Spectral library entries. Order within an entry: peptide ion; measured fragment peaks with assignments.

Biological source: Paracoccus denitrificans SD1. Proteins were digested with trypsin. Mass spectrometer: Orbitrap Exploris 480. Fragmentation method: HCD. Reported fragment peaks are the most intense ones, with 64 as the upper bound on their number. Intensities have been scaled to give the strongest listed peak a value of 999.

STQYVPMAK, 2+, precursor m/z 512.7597
72.082 278 imm. V
74.061 68 imm. T
84.045 124 imm. Q-17
84.081 86 imm. K-17
86.097 287
88.040 28
97.364 34
98.060 48
101.071 514 imm. Q
104.053 72 imm. M
110.071 85
116.071 242
119.082 38
120.081 152
129.066 39
129.102 104 y1-18
130.086 55 y1-17
136.076 129 imm. Y
143.082 230
143.117 47
147.113 108 y1
157.134 48
161.092 335 a2
171.076 239 b2-18
175.119 83
185.128 55
188.103 45
189.087 258 b2
193.097 105
200.140 34 y2-18
201.124 39 y2-17
212.103 40 internal-TQ-18
218.150 192 y2
221.093 34
229.101 60 internal-PM
230.114 68 internal-TQ
240.098 30
247.108 25
264.135 36 internal-QY-28
278.113 51
292.129 56 internal-QY
299.134 120 b3-18
317.144 56 b3
349.190 43 y3
373.187 26
391.197 27 internal-QYV
409.715 319
430.204 28
446.243 999 y4
480.211 37 b4
499.265 27
503.757 56 precursor-18^2+
545.312 175 y5
625.308 25
633.283 87
642.358 28
643.322 29
708.375 259 y6
770.414 31
803.390 57
818.424 34
819.408 130 y7-17
836.436 112 y7
841.455 49
Estimated confidence: firm, 99%

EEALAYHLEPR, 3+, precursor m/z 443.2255
99.056 143
102.055 196 a1
104.053 90
110.072 419 imm. H
117.066 191
120.081 167
127.050 51
129.066 68
129.102 160
130.065 70
130.086 92
136.076 225 imm. Y
145.061 159
147.113 144
157.061 33
157.134 347 internal-AL-28
159.092 121
167.081 86
175.071 51
175.119 82 y1
185.129 218 internal-AL
195.076 264
203.118 81
207.113 134
213.087 173
218.150 87
231.097 191 a2
241.081 286 b2-18
242.080 31
251.121 49
251.150 52 internal-HL
255.145 57 y2-17
256.166 116 internal-ALA
259.091 63 b2
272.171 924 y2
274.118 64
301.130 89 internal-YH
312.118 107 b3-18
324.145 58
326.182 999 y5^2+
372.165 152 internal-AYH
380.192 83 internal-HLE
401.213 175 y3
404.228 61
407.713 432 y6^2+
425.714 73
439.172 72
447.256 69
485.250 52 internal-LAYH
499.774 264 y8^2+
514.299 512 y4
526.259 59
534.772 108
535.290 274 y9^2+
558.320 53
560.340 53
592.287 165
614.289 98
646.327 85
651.357 405 y5
745.398 130
814.418 187 y6
882.453 31
885.457 183 y7
Estimated confidence: firm, 99%